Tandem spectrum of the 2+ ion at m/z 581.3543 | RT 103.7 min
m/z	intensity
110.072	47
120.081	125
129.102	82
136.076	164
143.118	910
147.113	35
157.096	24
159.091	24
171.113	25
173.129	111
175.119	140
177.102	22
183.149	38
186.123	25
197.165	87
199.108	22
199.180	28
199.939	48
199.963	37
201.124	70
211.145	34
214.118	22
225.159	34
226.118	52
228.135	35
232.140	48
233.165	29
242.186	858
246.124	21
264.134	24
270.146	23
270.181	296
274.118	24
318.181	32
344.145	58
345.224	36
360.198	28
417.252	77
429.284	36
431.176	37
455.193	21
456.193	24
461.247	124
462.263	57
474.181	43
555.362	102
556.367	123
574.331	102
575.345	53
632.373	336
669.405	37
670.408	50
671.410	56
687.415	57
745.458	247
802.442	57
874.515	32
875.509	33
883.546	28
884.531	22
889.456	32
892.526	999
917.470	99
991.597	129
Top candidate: [+57.0215]-LVFLGLSTVR
ID confidence: 80%
Ion assignments: immonium F = 120.081 | a1 = 143.118 | b1 = 171.113 | internal-LS-CO = 173.129 | y1 = 175.119 | internal-LS = 201.124 | a2 = 242.186 | b2 = 270.181 | internal-FLG = 318.181 | b3 = 417.252 | y4 = 462.263 | y5 = 575.345 | y6 = 632.373 | y7 = 745.458 | y8-H2O = 874.515 | y8-NH3 = 875.509 | y8 = 892.526 | y9 = 991.597

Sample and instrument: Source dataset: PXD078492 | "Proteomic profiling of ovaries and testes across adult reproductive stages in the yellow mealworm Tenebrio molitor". The sample was obtained from Tenebrio molitor. The sample: material: ovary; time: 1 days post-eclosion. The digesting enzyme was trypsin. Which instrument and fragmentation? Q Exactive HF and HCD.